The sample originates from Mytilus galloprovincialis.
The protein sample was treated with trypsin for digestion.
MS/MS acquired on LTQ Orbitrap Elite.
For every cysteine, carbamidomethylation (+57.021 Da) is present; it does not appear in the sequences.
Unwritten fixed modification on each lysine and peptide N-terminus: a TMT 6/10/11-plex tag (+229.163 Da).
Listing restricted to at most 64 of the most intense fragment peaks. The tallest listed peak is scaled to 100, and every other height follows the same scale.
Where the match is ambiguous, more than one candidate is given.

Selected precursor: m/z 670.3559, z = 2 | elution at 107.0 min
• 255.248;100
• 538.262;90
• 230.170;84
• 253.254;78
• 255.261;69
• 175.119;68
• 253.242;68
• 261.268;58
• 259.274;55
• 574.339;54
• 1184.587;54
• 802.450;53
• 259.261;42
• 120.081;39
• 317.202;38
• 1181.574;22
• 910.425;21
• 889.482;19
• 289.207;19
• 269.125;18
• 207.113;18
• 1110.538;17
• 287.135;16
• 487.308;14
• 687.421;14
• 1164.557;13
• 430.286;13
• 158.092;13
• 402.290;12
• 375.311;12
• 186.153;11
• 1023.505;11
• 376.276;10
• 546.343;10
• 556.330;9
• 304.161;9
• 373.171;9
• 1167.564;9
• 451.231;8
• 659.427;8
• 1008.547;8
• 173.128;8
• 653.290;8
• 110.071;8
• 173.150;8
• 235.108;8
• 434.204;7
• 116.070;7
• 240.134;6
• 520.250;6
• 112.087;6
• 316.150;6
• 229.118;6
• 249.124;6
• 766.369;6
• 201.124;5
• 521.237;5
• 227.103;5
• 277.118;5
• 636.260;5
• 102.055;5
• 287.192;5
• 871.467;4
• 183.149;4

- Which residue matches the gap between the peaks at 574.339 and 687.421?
  The match is leucine or isoleucine (L/I): gap 113.082, residue mass 113.084.

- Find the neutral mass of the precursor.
  The value is 1338.697 Da, the product of (m/z − 1.00728) and 2.

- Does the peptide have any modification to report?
  The answer is no.

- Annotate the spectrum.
  175.12 y1 +R, 304.16 y2 +E, 451.23 y3 +F, 538.26 y4 +S, 653.29 y5 +D, 766.37 y6 +I, 910.43 y8 +GS, 1023.51 y9 +I, 317.20 b1 +S, 430.29 b2 +I, 487.31 b3 +G, 574.34 b4 +S, 687.42 b5 +I, 802.45 b6 +D, 889.48 b7 +S, 158.09 y1-NH3, 287.14 y2-NH3, 434.20 y3-NH3, 520.25 y4-H2O, 521.24 y4-NH3, 636.26 y5-NH3, 556.33 b4-H2O, 871.47 b7-H2O, 289.21 a1, 402.29 a2, 546.34 a4, 659.43 a5, 316.15 int(SID), 373.17 int(GSID), 102.06 imm. E, 112.09 imm. R-NH3, 120.08 imm. F, 230.17 cleaved tag

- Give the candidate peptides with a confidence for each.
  {"SIGSIDSFER": "almost certain"}

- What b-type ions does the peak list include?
  b1, b2, b3, b4, b5, b6 and b7.

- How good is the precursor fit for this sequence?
  Taking 670.3564 as the calculated m/z, the error equals -0.7 ppm.

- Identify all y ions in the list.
  y1, y2, y3, y4, y5, y6, y8 and y9.

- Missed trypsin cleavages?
  There are none.